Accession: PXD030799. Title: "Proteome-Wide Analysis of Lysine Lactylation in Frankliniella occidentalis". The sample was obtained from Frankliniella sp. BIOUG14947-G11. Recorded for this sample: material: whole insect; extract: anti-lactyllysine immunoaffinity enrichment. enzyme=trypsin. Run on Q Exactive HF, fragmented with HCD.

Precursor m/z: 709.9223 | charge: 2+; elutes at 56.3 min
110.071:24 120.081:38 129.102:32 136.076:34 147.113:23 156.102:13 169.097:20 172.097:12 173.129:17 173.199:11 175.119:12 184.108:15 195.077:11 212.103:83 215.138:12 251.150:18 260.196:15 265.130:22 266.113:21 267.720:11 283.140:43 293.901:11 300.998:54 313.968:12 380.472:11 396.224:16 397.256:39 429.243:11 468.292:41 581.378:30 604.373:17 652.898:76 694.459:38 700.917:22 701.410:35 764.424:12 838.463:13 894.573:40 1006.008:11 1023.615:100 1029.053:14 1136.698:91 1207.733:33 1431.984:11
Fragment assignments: 147.113 = y1, 260.196 = y2, 397.256 = y3, 468.292 = y4, 581.378 = y5, 694.459 = y6, 894.573 = y7, 1023.615 = y8, 1136.698 = y9, 1207.733 = y10, 604.373 = y10++, 652.898 = y11++, 212.103 = b2, 283.140 = b3, 396.224 = b4, 838.463 = b7, 129.102 = y1-H2O, 195.077 = b2-NH3, 265.130 = b3-H2O, 266.113 = b3-NH3, 184.108 = a2, 700.917 = p-H2O++, 701.410 = p-NH3++, 169.097 = internal PA, 251.150 = internal HI, 110.071 = immonium H
Shortlist:
1. NPALEK[+72.0211]LLAHIK (90%)
PTMs: lactylation on K6
Monoisotopic mass: 1417.8293 Da
Mass error: +0.5 ppm
Explained intensity: 75%
Bonds covered: 11 of 11
Protein: 60S acidic ribosomal protein P0 (LOC113202923, A0A6J1RW12)
Residues: 72-83
Residues the ladder does not order: none